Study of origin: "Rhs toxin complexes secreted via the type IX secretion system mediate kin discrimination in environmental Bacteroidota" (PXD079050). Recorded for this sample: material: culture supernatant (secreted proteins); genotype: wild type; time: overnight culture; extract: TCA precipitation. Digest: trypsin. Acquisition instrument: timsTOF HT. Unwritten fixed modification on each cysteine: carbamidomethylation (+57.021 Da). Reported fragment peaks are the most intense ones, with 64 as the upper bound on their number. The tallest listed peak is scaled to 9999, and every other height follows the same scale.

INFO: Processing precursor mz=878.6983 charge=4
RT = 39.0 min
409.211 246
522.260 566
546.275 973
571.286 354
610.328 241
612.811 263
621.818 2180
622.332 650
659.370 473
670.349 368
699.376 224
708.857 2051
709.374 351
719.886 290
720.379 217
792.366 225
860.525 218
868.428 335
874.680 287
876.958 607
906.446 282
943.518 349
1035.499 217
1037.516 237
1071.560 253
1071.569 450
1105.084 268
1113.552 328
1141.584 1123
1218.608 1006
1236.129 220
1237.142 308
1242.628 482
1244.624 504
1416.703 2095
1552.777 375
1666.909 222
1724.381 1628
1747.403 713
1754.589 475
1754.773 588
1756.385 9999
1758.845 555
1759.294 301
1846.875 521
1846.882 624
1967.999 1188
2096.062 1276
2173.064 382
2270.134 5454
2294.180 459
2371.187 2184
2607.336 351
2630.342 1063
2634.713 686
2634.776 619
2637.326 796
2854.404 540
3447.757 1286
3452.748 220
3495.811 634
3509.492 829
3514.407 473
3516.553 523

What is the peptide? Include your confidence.
TGTNDRFIHVTPVNLSTNQPTM(+15.99)QGNIIHAYR
Posterior probability: 0.99

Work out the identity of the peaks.
1756.385 -> precursor²⁺, 2270.134 -> y20, 2371.187 -> y21, 621.818 -> b11²⁺, 1416.703 -> y12, 708.857 -> y12²⁺, 2096.062 -> b19, 1967.999 -> b18, 1141.584 -> b10, 1218.608 -> y10, 546.275 -> y4, 1846.882 -> y16, 876.958 -> b16²⁺, 1242.628 -> b11, 659.370 -> y5, 2294.180 -> b21, 1071.569 -> y9, 2173.064 -> y19, 1552.777 -> b14, 670.349 -> b12²⁺, 571.286 -> b10²⁺, 2607.336 -> y23, 943.518 -> y8, 868.428 -> b16-NH3²⁺, 719.886 -> b13²⁺, 612.811 -> b11-H2O²⁺, 1037.516 -> y18²⁺, 792.366 -> b7

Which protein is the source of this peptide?
T9SS C-terminal target domain-containing protein (D1632_03715, A0A3M7LG42), residues 61 to 91.

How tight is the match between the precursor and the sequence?
Since the calculated m/z is 878.6929, the error works out to +6.1 ppm.

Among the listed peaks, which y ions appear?
y4, y5, y8, y9, y10, y12, y16, y18, y19, y20, y21 and y23.

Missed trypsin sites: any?
The chain stayed uncut after R6, which makes 1.